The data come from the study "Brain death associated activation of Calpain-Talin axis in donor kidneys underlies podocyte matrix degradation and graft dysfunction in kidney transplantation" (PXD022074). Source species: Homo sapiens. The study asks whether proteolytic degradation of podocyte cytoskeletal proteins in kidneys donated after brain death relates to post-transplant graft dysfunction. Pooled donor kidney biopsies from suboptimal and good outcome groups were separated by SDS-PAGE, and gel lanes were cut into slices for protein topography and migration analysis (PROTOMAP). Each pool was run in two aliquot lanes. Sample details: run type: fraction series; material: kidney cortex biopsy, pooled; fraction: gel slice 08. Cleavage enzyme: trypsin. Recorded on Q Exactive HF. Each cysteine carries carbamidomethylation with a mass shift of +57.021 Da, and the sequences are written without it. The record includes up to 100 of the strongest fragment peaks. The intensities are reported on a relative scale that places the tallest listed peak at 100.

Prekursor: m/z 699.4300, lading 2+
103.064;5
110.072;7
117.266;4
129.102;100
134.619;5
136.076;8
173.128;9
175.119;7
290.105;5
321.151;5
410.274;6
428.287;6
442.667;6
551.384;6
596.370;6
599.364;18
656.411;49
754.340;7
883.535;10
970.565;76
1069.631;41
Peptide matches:
- SLKVSNIPVTAIR, probability 99%
Modifications: none
Formula: C62H112N18O18
Calculated mass: 1396.8402 Da
Matched intensity: 58%
Protein match: Dimethylglycine dehydrogenase, mitochondrial (DMGDH, Q9UI17)
Taxon: Homo sapiens
Residues whose order the peaks leave open: S1-L2, N6-I7, P8-I12
Labelled peaks: 970.57 = y9 | 656.41 = y6 | 1069.63 = y10 | 599.36 = y11^2 | 883.54 = y8 | 173.13 = a2 | 175.12 = y1 | 428.29 = b4 | 410.27 = b4-18